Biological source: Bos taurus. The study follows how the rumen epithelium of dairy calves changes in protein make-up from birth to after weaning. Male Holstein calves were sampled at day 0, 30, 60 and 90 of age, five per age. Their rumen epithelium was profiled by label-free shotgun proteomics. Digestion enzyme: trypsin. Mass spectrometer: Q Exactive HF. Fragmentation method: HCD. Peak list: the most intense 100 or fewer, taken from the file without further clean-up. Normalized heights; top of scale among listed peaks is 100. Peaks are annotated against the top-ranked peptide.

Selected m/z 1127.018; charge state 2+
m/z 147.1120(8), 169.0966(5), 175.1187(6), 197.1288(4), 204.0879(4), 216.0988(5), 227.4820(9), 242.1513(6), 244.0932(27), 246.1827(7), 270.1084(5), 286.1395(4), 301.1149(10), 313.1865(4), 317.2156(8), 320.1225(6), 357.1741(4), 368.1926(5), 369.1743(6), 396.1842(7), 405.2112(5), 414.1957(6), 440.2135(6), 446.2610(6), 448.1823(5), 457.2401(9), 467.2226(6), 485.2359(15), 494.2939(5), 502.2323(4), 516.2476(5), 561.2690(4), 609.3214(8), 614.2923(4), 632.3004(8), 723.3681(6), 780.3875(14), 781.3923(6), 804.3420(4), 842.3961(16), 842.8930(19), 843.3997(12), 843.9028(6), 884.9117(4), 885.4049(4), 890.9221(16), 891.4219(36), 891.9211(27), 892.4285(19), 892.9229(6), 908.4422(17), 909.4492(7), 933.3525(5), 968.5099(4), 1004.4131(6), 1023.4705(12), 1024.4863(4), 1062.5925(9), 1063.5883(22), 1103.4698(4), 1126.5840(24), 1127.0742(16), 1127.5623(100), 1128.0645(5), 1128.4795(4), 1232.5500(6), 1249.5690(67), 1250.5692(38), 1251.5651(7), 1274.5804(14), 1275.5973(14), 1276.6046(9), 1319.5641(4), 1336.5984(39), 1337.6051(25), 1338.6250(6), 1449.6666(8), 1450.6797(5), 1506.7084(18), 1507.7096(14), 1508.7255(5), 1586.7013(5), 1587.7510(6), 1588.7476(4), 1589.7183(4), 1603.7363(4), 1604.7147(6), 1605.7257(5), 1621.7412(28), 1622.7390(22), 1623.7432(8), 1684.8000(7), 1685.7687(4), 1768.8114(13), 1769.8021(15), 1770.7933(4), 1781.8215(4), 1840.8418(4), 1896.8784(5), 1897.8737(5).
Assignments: {"147.1120": "y1", "246.1827": "y2", "317.2156": "y3", "446.2610": "y4", "609.3214": "y5", "723.3681": "y6", "780.3875": "y7", "908.4422": "y8", "1023.4705": "y9", "1249.5690": "y11", "1336.5984": "y12", "1449.6666": "y13", "1506.7084": "y14", "1621.7412": "y15", "1768.8114": "y16", "884.9117": "y16(2+)", "1896.8784": "y18", "244.0932": "b3", "357.1741": "b4", "414.1957": "b5", "485.2359": "b6", "632.3004": "b7", "804.3420": "b9", "891.4219": "y8-17", "1232.5500": "y11-17", "1319.5641": "y12-17", "1603.7363": "y15-18", "1604.7147": "y15-17", "396.1842": "b5-18", "467.2226": "b6-18", "614.2923": "b7-18", "216.0988": "a3", "457.2401": "a6", "242.1513": "internal-ALG", "286.1395": "internal-N[+0.9840]GL", "301.1149": "internal-DQG", "313.1865": "internal-ALGA", "320.1225": "internal-FN[+0.9840]G", "781.3923": "y7+i", "892.4285": "y8-17+i", "909.4492": "y8+i", "1250.5692": "y11+i", "1251.5651": "y11+2i", "1337.6051": "y12+i", "1450.6797": "y13+i", "1507.7096": "y14+i", "1508.7255": "y14+2i", "1605.7257": "y15-17+i", "1622.7390": "y15+i", "1623.7432": "y15+2i", "1769.8021": "y16+i", "1770.7933": "y16+2i", "1897.8737": "y18+i"}
Peptide: GDALGAFN[+0.9840]GLSPEDQGNYEAVK (99%)
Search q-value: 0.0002; Precursor neutral mass: 2252.021 Da; Residues whose order the peaks leave open: G1-A3, P12-E13